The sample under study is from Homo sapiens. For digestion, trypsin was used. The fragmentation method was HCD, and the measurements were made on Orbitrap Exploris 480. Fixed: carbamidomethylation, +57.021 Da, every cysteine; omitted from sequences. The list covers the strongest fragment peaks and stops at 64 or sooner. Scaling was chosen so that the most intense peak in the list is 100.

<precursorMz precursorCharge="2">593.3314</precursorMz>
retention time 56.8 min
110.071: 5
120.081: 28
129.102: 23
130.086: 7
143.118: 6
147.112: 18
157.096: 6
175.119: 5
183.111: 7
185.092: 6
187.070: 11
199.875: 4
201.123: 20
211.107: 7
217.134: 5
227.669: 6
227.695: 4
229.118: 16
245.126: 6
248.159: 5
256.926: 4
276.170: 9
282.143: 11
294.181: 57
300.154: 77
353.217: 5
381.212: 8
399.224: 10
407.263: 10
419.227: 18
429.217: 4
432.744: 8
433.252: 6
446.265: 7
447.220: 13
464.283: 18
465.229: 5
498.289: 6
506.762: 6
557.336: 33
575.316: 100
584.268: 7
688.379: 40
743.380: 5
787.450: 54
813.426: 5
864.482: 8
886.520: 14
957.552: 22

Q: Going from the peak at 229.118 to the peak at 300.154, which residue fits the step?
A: That is a gap of 71.036, so it matches alanine (A) (residue mass 71.037).

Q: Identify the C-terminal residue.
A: R, that is, arginine.

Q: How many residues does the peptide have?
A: The peptide is 11 residues long.

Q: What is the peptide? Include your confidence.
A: EVAVVMPTLAR
Chance of being right: 99%

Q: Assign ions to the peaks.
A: 175.119 is y1+, 201.123 is a2+, 211.107 is b2-H2O+, 229.118 is b2+, 282.143 is b3-H2O+, 300.154 is b3+, 381.212 is b4-H2O+, 399.224 is b4+, 429.217 is int. VMPT, 498.289 is b5+, 557.336 is y5+, 688.379 is y6+, 787.450 is y7+, 886.520 is y8+, 957.552 is y9+

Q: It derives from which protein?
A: Uncharacterized protein C6orf132 (C6orf132, Q5T0Z8), residues 781 to 791.

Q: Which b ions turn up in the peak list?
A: b2, b3, b4 and b5.

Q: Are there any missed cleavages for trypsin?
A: Missed cleavages: none.

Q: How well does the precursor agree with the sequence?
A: The calculated m/z is 593.3366, so the error is -8.8 ppm.